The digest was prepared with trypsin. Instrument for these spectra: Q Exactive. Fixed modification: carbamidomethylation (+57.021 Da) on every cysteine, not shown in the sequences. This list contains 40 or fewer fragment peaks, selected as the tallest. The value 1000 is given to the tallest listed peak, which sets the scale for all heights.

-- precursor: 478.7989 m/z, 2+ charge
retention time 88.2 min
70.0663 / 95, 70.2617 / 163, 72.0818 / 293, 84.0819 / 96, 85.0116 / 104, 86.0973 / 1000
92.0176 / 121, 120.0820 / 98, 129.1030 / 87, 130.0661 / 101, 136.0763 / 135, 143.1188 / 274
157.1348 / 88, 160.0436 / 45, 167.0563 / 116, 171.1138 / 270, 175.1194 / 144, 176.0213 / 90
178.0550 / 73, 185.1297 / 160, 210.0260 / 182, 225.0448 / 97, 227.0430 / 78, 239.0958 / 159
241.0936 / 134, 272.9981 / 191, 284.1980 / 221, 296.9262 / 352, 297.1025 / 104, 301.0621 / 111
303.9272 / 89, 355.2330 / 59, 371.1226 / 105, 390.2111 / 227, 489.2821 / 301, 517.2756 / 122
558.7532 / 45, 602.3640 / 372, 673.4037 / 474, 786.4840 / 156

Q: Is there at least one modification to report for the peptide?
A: Negative.

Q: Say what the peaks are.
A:
86.10 → imm L/I
673.40 → y6
602.36 → y5
489.28 → y4
72.08 → imm V
143.12 → a2
171.11 → b2
390.21 → y3
284.20 → b3
185.13 → LA internal
786.48 → y7
175.12 → y1
157.13 → LA-CO internal
355.23 → b4

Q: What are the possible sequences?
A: GLLALVSQR, almost certain

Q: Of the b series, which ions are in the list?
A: b2, b3 and b4.